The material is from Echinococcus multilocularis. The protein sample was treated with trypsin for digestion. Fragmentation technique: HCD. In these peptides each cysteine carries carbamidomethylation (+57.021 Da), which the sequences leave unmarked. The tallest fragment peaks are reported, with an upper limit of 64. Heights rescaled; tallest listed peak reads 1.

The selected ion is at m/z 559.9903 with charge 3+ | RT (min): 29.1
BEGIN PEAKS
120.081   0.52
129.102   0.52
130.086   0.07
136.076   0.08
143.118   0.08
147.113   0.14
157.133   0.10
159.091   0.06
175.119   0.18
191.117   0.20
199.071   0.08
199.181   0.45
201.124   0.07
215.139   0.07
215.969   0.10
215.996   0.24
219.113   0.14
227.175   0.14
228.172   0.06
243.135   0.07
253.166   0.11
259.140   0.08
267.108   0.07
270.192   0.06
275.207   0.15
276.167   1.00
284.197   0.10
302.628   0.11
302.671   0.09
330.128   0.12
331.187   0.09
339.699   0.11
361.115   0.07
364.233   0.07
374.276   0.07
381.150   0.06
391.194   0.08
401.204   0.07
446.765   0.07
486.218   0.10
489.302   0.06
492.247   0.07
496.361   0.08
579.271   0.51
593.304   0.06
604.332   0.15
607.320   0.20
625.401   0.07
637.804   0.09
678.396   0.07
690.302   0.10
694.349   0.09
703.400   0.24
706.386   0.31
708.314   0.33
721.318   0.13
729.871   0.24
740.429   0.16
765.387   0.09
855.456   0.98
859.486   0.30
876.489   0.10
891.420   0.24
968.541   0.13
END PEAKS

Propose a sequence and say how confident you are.
LIHENVLGVVDDVKK [0.99]

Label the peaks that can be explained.
- 129.102: y1-H2O
- 130.086: y1-NH3
- 147.113: y1
- 199.181: a2
- 227.175: b2
- 275.207: y2
- 302.671: y5²⁺
- 330.128: VDD internal
- 364.233: b3
- 374.276: y3
- 381.150: HEN internal
- 489.302: y4
- 604.332: y5
- 607.320: b5
- 678.396: a6
- 703.400: y6
- 706.386: b6
- 859.486: y8
- 876.489: b8

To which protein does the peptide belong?
Initiation factor eif gamma (EmuJ_000683000, A0A068YAJ6), residues 403 to 417.

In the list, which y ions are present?
y1, y2, y3, y4, y5, y6 and y8.